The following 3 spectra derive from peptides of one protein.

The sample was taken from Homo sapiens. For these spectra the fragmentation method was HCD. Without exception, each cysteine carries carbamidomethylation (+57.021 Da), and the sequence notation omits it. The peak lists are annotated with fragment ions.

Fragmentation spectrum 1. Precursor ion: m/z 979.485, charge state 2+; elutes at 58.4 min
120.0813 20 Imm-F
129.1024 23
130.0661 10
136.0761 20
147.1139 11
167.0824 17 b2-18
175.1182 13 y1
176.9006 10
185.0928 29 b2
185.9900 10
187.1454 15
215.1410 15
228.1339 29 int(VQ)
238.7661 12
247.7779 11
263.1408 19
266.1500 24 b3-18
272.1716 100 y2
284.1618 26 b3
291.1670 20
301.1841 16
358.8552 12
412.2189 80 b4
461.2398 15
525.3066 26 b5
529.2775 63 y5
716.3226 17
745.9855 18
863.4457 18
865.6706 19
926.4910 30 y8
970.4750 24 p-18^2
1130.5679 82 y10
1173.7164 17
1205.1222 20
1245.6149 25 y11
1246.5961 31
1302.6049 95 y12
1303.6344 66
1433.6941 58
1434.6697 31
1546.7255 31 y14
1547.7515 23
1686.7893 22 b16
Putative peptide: PSVQLMGN[+0.9840]GFHFLAGEPR
Certainty: 0.99

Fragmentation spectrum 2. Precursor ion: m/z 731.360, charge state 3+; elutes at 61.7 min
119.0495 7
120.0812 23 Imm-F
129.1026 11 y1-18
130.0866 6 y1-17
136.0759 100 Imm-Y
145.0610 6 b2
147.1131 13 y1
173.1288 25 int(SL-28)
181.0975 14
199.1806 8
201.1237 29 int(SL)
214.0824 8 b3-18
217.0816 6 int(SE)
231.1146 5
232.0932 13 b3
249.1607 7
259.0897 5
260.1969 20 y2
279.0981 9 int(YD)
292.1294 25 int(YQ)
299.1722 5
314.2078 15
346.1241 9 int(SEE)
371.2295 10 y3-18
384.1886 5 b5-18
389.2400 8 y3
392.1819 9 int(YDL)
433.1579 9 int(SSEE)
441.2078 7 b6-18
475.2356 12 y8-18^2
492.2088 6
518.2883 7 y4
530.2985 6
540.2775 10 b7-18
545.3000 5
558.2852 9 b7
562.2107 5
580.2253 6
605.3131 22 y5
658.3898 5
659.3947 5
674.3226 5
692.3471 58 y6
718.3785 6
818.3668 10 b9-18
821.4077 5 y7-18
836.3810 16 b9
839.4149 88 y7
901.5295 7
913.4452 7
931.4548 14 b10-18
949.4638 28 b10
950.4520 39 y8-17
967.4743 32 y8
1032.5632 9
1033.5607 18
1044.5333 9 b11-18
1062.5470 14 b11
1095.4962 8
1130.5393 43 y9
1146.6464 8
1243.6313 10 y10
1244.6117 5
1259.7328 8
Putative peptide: SGSLGGVYDLLYQFSSEELK
Certainty: 0.90

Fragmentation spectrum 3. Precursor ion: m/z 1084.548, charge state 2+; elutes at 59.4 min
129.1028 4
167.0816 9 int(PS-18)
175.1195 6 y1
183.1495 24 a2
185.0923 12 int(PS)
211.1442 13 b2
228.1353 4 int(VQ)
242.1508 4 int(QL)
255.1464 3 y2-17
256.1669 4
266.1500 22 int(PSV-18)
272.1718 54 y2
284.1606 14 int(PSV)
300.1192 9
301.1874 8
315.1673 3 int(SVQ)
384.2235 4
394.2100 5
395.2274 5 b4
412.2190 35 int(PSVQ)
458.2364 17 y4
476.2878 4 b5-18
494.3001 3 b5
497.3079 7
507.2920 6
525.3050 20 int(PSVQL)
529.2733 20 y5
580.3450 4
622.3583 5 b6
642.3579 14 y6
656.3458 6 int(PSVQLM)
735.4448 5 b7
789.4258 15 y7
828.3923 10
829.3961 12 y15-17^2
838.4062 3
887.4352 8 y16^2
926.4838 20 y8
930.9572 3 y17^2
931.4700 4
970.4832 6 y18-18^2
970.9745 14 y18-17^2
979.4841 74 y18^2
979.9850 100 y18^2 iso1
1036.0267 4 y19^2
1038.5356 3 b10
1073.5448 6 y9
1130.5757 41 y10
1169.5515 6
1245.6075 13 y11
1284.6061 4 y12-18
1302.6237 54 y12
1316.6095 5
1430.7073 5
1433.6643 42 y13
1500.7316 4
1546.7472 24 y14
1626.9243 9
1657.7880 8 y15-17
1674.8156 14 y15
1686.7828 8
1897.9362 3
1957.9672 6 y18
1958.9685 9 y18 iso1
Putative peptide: PIPSVQLMGN[+0.9840]GFHFLAGEPR
Certainty: 0.99

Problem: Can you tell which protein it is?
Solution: Complement component C6 (C6, P13671).

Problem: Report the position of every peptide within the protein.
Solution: PIPSVQLMGNGFHFLAGEPR (186-205), PSVQLMGNGFHFLAGEPR (188-205), SGSLGGVYDLLYQFSSEELK (368-387).

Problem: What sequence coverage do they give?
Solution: 4%, that is 40 of 934 residues.